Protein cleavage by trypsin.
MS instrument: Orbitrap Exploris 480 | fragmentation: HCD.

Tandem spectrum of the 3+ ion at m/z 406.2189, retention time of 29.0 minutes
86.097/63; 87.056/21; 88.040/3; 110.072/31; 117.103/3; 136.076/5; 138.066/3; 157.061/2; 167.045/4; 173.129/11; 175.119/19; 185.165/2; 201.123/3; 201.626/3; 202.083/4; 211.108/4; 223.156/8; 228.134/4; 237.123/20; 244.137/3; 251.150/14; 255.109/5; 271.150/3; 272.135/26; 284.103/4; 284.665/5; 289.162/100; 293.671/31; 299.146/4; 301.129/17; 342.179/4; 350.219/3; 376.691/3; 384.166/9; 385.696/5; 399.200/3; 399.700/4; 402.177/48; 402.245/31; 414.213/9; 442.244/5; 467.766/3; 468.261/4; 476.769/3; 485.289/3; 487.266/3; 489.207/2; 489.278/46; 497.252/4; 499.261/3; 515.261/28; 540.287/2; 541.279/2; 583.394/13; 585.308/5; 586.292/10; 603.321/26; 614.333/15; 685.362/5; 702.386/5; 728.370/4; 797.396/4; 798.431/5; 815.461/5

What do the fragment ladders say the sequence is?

The neutral mass is 1215.635 Da for the 3+ precursor at m/z 406.2189.

y series (read from the C-terminus; start 19.018, water plus a proton):
y1 175.119: +156.101 = R
y2 289.162: +114.043 = N
y3 402.245: +113.083 = L/I
y4 489.278: +87.033 = S
y5 603.321: +114.043 = N
y6 702.386: +99.065 = V
From the last y ion to the intact peptide (MH+): 514.26 = a gap, not read here

b ions: N-terminus first, starting mass one proton (1.007):
b? 402.177: +401.170 = a gap, not read here
b? 515.261: +113.084 = L/I
b? 614.333: +99.072 = V
b? 728.370: +114.037 = N

Reading, N- to C-terminus: <gap 401.170>LVNSLNR (unresolved stretches are given as masses). Each L may be isoleucine.

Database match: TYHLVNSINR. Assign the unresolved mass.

401.170 = TYH (calculated 401.170)
Whole peptide: calculated 1215.636 Da, measured 1215.635.

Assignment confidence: 99%
Matched peaks: 289.162: y2, 86.097: immonium L/I, 402.177: b3, 489.278: y4, 110.072: immonium H, 402.245: y3, 515.261: b4, 272.135: y2-NH3, 603.321: y5, 87.056: immonium N, 237.123: a2, 175.119: y1, 301.129: internal-YH, 614.333: b5, 251.150: internal-HL, 173.129: internal-SI-CO, 586.292: y5-NH3, 384.166: b3-H2O, 414.213: internal-YHL, 223.156: internal-HL-CO, 585.308: y5-H2O, 702.386: y6, 136.076: immonium Y, 685.362: y6-NH3, 497.252: b4-H2O, 228.134: internal-IN, 202.083: internal-NS, 728.370: b6, 468.261: y8-NH3^2, 797.396: b7-H2O, 399.200: b7-H2O^2, 467.766: y8-H2O^2, 476.769: y8^2, 201.626: y3^2, 487.266: a4, 350.219: internal-HLV, 201.123: internal-SI, 271.150: y2-H2O